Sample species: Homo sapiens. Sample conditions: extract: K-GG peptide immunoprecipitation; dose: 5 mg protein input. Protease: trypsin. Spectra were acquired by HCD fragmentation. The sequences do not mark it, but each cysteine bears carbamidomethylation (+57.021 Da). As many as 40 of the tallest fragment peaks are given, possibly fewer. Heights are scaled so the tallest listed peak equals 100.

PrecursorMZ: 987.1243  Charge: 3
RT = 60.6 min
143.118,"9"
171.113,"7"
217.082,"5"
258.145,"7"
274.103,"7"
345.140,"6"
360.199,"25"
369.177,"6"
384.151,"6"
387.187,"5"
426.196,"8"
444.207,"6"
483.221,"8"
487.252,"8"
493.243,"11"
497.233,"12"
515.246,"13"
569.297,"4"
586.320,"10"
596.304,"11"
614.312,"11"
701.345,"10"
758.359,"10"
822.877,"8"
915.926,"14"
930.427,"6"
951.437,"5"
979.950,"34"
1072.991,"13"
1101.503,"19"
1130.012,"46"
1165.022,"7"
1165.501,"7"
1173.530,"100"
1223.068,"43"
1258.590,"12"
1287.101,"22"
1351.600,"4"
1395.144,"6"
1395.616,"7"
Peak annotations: {"360.199": "y3", "493.243": "y9++", "822.877": "y15++", "915.926": "y16++", "951.437": "y17++", "979.950": "y18++", "1072.991": "y19++", "1101.503": "y20++", "1130.012": "y21++", "1173.530": "y22++", "1223.068": "y23++", "1258.590": "y24++", "1287.101": "y25++", "1351.600": "y26++", "1395.144": "y27++", "930.427": "y27+++", "171.113": "b2", "258.145": "b3", "387.187": "b4", "444.207": "b5", "515.246": "b6", "614.312": "b7", "701.345": "b8", "758.359": "b9", "1165.022": "y22-NH3++", "369.177": "b4-H2O", "426.196": "b5-H2O", "497.233": "b6-H2O", "596.304": "b7-H2O", "143.118": "a2", "487.252": "a6", "586.320": "a7", "217.082": "int. SE", "274.103": "int. SEG", "345.140": "int. SEGA"}
Top candidate: GLSEGAVSGGWGAWENSTEVPREAGDGQR
Conf.: secure, 99%
Also possible: none
PTMs: none; Formula: C124H187N39O46; Bonds covered: 15 of 28; Stretches of unproven order: G1-L2, E15-V20, P21-D26, G27-R29